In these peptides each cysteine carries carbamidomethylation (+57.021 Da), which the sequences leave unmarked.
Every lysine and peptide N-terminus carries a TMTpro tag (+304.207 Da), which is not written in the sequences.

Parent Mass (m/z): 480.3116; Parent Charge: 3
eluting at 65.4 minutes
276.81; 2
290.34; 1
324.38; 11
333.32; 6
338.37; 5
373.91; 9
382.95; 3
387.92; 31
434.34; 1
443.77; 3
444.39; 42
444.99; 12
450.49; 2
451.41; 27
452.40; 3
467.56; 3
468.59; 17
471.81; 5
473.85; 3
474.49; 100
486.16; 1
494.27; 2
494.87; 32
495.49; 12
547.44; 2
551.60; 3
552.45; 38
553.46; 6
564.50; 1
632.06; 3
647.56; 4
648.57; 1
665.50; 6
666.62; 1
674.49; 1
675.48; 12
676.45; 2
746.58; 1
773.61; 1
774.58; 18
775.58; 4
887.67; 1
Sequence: ELQVLTK
Conf.: 0.99
Calculated mass: 1437.9052 Da | Explained intensity: 79% | Organism: Homo sapiens | Order not shown by the fragments: E1-L2
Ion assignments: 451.41 = y(1), 552.45 = y(2), 276.81 = y(2)^2, 665.50 = y(3), 333.32 = y(3)^2, 382.95 = y(4)^2, 547.44 = b(2), 675.48 = b(3), 774.58 = b(4), 387.92 = b(4)^2, 887.67 = b(5), 444.39 = b(5)^2, 494.87 = b(6)^2, 373.91 = y(4)-18^2, 474.49 = precursor-18^3, 452.40 = y(1) 13C, 553.46 = y(2) 13C, 666.62 = y(3) 13C, 676.45 = b(3) 13C, 775.58 = b(4) 13C

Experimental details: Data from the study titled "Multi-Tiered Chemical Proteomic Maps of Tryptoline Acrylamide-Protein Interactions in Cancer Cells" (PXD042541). Taxonomy: Homo sapiens. Sample details: strain: Ramos; material: cells. Proteolytic enzyme: trypsin. Tandem mass spectra were obtained by CID. MS2 resolution: low (0.5 m/z tolerance).